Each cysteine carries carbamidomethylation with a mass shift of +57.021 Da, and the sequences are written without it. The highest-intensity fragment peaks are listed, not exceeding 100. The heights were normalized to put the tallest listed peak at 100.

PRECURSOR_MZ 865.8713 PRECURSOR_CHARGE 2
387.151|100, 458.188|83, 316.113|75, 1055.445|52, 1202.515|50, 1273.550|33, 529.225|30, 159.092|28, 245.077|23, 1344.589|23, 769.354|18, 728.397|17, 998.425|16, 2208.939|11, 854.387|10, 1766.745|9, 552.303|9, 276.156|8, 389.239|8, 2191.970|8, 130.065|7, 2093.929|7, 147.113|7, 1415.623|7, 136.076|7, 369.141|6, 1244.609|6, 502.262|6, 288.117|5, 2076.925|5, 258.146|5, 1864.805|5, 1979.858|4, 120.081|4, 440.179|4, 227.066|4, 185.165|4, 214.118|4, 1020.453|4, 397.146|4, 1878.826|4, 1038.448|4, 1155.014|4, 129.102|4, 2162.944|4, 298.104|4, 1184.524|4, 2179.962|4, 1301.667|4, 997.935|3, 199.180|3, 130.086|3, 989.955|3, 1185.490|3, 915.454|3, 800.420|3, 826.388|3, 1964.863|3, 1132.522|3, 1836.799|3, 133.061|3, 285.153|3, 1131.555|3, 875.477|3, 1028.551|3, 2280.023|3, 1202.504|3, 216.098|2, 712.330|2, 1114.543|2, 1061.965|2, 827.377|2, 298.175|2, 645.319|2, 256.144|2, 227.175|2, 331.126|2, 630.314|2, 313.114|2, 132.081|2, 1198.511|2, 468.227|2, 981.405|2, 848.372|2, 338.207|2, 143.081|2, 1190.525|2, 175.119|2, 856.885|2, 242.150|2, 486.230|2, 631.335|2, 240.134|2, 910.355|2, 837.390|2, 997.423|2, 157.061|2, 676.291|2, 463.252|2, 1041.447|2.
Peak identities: 147.113: y1, 276.156: y2, 389.239: y3, 552.303: y4, 712.330: y5, 769.354: y6, 998.425: y8, 1055.445: y9, 1202.515: y10, 1273.550: y11, 1344.589: y12, 1415.623: y13, 245.077: b2, 316.113: b3, 387.151: b4, 458.188: b5, 529.225: b6, 676.291: b7, 129.102: y1-18, 130.086: y1-17, 258.146: y2-18, 981.405: y8-17, 1185.490: y10-17, 227.066: b2-18, 298.104: b3-18, 369.141: b4-18, 440.179: b5-18, 288.117: a3, 143.081: int(AA), 214.118: int(AAA), 120.081: imm(F), 136.076: imm(Y)
Sequence: (+27.99)-SEAAAAFGNDGCYLEK, 85%; else S(+27.99)EAAAAFGNDGCYLEK, 5%
Positional isomers that this scan does not fully resolve.
Elemental formula: C73H107N19O28S
Calculated monoisotopic mass: 1729.7254 Da
Precursor mass error: +1.5 ppm
Share of listed intensity explained: 69%
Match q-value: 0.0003
Residues whose order the peaks leave open: S1-E2, N9-D10

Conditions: The sample under study is from Arabidopsis thaliana. Sample conditions: strain: Col-0; material: root; treatment: biotin 150 µM, 1 h; extract: streptavidin pull-down of biotinylated proteins. The proteins underwent trypsin digestion. The measurements were made on Q Exactive HF. The software merged each recognised isotope cluster into one peak at charge 1.